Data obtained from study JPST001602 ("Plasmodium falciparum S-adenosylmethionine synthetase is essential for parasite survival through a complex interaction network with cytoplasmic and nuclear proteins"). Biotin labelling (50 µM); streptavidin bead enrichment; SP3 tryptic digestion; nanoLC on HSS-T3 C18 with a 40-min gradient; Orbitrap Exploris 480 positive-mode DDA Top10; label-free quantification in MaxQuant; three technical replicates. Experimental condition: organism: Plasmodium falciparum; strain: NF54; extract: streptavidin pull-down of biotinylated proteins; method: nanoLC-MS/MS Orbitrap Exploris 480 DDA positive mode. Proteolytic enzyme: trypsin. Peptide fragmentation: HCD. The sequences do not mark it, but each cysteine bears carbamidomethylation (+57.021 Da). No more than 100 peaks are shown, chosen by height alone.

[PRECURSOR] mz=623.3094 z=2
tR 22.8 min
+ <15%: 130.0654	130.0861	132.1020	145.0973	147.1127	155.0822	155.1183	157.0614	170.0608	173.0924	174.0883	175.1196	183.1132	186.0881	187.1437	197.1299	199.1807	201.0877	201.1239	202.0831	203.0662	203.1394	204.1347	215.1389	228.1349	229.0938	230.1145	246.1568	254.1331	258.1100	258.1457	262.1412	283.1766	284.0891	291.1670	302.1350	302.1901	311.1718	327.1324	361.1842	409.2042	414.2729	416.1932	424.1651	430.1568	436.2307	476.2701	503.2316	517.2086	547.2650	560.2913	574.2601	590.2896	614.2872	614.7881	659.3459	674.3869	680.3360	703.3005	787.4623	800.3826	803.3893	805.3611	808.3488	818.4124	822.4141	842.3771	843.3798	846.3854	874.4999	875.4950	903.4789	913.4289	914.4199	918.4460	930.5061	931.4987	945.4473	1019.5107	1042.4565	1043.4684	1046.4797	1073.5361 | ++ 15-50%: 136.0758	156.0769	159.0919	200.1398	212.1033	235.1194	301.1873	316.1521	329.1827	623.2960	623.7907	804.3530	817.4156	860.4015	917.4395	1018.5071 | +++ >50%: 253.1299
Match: ATGVITEASYPH (very high)
Monoisotopic mass: 1244.6037 Da; Precursor mass error: +0.4 ppm; Matched intensity: 41%; Cleavages seen: 9 of 11
Assigned peaks:
- imm(Y), 136.0758
- a2, 145.0973
- b2-H2O, 155.0822
- y1, 156.0769
- b2, 173.0924
- b3-H2O, 212.1033
- b3, 230.1145
- y2-H2O, 235.1194
- y2, 253.1299
- y2 isotope, 254.1331
- internal TGV, 258.1457
- a4, 301.1873
- internal TEA, 302.1350
- a4 isotope, 302.1901
- b4-H2O, 311.1718
- b4, 329.1827
- y3, 416.1932
- y5, 574.2601
- y6, 703.3005
- y7, 804.3530
- y7 isotope, 805.3611
- y8, 917.4395
- y8 isotope, 918.4460
- y10, 1073.5361